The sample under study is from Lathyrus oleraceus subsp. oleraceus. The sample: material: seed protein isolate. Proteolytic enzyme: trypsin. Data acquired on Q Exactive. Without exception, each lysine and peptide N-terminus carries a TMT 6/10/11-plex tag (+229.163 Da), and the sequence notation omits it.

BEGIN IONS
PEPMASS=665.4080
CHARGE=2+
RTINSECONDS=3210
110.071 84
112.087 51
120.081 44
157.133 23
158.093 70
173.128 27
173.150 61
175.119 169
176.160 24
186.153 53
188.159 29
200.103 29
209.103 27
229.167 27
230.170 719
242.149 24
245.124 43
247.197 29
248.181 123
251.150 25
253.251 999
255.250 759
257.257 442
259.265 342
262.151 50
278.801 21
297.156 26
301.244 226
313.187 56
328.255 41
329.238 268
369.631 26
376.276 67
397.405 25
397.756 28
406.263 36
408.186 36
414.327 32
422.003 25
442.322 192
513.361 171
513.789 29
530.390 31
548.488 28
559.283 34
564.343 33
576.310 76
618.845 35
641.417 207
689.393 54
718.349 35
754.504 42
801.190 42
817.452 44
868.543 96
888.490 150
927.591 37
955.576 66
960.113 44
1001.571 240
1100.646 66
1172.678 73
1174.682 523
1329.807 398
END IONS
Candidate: VLAQLGGSISR (0.99)
Molecular formula: C55[13C]4H105N16[15N]O17; Calculated monoisotopic mass: 1328.7979 Da; Error: +2.7 ppm; Share of listed intensity explained: 44%; Bond coverage: 9 of 10; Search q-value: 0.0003; Protein's organism: Pisum sativum; Observed mass: 1328.801 Da; Residues the ladder does not order: none
Fragment matches: 112.087 imm R-NH3, 158.093 y1-NH3, 175.119 y1, 230.170 whole tag, 245.124 y2-NH3, 262.151 y2, 301.244 a1, 313.187 internal-LAQ, 329.238 b1, 414.327 a2, 442.322 b2, 513.361 b3, 559.283 y6-NH3, 576.310 y6, 641.417 b4, 689.393 y7, 754.504 b5, 817.452 y8, 868.543 b7, 888.490 y9, 955.576 b8, 1001.571 y10, 1329.807 p